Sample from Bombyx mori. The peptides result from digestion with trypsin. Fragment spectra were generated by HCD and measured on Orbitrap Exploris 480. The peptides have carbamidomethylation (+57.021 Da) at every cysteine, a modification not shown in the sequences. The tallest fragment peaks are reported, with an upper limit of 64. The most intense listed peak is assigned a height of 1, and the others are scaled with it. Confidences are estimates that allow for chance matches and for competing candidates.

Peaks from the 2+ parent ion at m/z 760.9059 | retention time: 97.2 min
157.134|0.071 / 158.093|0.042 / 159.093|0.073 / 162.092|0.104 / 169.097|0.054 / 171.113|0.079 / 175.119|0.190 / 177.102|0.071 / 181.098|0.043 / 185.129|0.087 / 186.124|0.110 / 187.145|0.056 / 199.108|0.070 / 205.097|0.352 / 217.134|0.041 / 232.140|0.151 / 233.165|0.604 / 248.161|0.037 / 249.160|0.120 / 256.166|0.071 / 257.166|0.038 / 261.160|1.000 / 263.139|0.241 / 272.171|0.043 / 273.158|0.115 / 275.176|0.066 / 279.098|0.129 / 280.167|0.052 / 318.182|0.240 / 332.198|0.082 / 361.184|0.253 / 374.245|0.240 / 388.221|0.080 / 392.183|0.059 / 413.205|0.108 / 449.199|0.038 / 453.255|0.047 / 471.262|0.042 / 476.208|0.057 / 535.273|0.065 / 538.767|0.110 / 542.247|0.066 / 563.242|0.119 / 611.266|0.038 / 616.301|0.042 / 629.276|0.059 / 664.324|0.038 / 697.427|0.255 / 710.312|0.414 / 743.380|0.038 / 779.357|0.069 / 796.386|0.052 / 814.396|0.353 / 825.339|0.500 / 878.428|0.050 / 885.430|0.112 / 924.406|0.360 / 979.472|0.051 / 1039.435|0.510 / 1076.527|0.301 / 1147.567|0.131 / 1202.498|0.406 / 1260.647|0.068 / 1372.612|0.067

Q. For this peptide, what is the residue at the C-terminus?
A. F, that is, phenylalanine.

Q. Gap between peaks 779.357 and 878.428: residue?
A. A gap of 99.071 fits valine (V), residue mass 99.068.

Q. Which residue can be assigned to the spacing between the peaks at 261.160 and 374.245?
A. The spacing of 113.085 matches leucine or isoleucine (L/I), whose residue mass is 113.084.

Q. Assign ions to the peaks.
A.
263.139,y(2) +PF
664.324,y(6)
779.357,y(7) +D
878.428,y(8) +V
979.472,y(9) +T
1076.527,y(10) +P
538.767,y(10)(2+)
1147.567,y(11) +A
1260.647,y(12) +I
261.160,b(2) +IF
374.245,b(3) +I
233.165,a(2)
273.158,int. SGK
332.198,int. FIA
413.205,int. PTVD
542.247,int. PTVDE
629.276,int. PTVDES

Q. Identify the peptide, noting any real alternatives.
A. IFIAPTVDESGKPF [99%]

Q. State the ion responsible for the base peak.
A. mz=261.160; ion=b(2); description=the first 2 residues (IF), charge 1+